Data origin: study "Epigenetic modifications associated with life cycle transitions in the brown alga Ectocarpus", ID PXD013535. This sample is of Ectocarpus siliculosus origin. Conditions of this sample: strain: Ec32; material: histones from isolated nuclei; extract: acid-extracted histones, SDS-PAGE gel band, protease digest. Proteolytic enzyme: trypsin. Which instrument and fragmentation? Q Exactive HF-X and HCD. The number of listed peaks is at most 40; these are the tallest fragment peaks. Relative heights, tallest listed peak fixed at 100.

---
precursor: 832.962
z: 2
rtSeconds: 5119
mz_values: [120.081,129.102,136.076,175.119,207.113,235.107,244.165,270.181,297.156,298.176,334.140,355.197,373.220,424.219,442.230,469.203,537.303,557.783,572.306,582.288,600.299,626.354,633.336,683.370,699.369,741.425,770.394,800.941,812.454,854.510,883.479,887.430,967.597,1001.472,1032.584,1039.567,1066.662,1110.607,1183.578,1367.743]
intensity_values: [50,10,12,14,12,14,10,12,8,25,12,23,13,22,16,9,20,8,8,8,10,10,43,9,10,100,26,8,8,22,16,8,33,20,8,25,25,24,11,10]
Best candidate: [Formyl]-VGLGSLAGVIHPYPTR
Probability correct: 0.90
Modifications: formylation on the N-terminus
Chemical formula: C76H121N21O21
Theoretical neutral mass: 1663.9046 Da
Intensity explained: 45%
Bonds covered: 11 of 15
Ions assigned: 136.076 [imm(Y)] | 175.119 [y1+] | 270.181 [a3+] | 298.176 [b3+] | 355.197 [b4+] | 373.220 [y3+] | 424.219 [b5-H2O+] | 442.230 [b5+] | 537.303 [b6-H2O+] | 626.354 [b7+] | 633.336 [y5+] | 683.370 [b8+] | 770.394 [y6+] | 883.479 [y7+] | 1032.584 [b11+] | 1039.567 [y9+] | 1110.607 [y10+] | 1367.743 [y13+]